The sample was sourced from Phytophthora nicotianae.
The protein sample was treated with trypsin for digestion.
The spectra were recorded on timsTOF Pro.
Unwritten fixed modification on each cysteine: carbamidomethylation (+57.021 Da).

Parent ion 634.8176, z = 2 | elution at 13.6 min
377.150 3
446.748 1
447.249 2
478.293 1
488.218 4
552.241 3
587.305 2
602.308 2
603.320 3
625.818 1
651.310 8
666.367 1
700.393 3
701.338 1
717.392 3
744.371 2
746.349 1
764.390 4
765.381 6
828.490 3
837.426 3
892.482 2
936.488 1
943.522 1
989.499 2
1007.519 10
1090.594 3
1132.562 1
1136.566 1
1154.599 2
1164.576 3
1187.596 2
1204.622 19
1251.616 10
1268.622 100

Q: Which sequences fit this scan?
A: NFDKIVEM[+15.9949]EK
Estimated probability: 99%
Not ruled out: none in contention

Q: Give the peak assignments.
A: y8 = 1007.519; y5 = 651.310; b4-NH3 = 488.218; y6 = 764.390; b6 = 717.392; y4 = 552.241; y9-CH4SO = 1090.594; b3 = 377.150; y6-CH4SO = 700.393; y7-CH4SO = 828.490; y8-H2O = 989.499; y7 = 892.482; y9 = 1154.599; y7++ = 446.748; p-H2O++ = 625.818; y9-H2O = 1136.566; y8-CH4SO = 943.522

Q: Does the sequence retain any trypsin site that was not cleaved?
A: Uncut after K4; total 1.

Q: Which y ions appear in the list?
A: y4, y5, y6, y7, y8 and y9.